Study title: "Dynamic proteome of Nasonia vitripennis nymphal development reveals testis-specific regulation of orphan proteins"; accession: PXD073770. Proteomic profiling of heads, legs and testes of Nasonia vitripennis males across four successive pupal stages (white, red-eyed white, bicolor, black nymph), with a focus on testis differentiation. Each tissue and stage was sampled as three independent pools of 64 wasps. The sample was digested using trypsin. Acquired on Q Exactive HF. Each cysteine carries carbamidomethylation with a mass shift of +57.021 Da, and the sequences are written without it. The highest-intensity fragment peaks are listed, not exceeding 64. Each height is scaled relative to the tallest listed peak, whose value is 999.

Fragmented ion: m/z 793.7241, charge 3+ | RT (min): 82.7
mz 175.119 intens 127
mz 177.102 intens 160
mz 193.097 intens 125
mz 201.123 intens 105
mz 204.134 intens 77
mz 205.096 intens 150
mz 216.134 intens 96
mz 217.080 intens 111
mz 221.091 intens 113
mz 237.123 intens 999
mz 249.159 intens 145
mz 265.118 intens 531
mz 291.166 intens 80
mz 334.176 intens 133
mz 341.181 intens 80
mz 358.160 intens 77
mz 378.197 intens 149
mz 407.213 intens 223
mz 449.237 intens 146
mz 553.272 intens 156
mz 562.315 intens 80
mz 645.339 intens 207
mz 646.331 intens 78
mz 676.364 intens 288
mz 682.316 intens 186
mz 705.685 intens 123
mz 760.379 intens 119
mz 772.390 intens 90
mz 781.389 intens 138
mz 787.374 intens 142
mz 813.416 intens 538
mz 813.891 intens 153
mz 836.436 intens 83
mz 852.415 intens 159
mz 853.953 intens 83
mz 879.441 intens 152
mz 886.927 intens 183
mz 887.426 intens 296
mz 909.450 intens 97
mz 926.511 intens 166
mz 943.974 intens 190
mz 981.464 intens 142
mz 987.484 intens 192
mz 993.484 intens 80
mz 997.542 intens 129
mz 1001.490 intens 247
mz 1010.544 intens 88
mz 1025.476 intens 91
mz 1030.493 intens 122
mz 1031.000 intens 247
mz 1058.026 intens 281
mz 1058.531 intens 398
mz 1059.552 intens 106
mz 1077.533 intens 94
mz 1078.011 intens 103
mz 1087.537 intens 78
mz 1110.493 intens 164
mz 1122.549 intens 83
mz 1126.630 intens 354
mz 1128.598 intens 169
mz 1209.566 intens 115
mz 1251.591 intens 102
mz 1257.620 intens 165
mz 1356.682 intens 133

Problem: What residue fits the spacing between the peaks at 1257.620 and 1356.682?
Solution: Measured gap 99.062 versus residue mass 99.068: a match to valine (V).

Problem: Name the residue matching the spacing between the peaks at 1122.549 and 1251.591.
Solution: Gap of 129.042 observed, consistent with residue mass 129.043 for glutamate (E).

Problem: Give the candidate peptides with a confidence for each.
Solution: TYLDESKWVEMAIHNIASSGK (very strong)

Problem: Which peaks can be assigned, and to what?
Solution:
ion	m/z
a2	237.123
y8	813.416
b2	265.118
y19^2 13C	1058.531
y7	676.364
y19^2	1058.026
b17^2	1001.490
y8^2	407.213
y17^2	943.974
y11	1128.598
y9	926.511
y12	1257.620
b14^2	852.415
b9-17^2	553.272
y16^2	879.441
b3	378.197
y5	449.237
y13	1356.682
y10	997.542
y19^3	705.685
int. ES	217.080
b10	1251.591
int. SK	216.134
b9	1122.549
y6	562.315
y3	291.166
y2	204.134
int. LDE	358.160